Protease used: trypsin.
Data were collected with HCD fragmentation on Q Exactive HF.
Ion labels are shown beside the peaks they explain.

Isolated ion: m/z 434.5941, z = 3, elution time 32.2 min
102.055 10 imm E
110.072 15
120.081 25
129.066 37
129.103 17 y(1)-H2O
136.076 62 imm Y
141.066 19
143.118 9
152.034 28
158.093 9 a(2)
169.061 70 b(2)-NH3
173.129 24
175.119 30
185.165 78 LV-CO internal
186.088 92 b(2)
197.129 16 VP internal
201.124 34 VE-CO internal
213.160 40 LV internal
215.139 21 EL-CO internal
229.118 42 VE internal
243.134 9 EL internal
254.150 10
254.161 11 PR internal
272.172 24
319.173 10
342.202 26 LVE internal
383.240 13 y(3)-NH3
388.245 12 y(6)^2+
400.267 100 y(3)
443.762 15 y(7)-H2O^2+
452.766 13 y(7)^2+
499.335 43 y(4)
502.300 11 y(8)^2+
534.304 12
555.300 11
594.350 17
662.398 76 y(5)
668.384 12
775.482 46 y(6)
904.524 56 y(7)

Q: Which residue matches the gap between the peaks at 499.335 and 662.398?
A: The difference is 163.063, which corresponds to tyrosine (Y), residue mass 163.063.

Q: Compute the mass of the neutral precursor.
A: The calculation (m/z − 1.00728) × 3 returns 1300.760 Da.

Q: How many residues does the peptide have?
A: 11 amino acid residues.

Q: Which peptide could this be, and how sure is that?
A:
- GQLVELYVPRK (confidence 0.99)

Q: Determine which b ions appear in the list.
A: b2.

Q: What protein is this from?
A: Small ribosomal subunit protein eS21A (RPS21A, P0C0V8, Saccharomyces cerevisiae), residues 6 to 16; the same sequence is also encoded elsewhere (other genes: 1).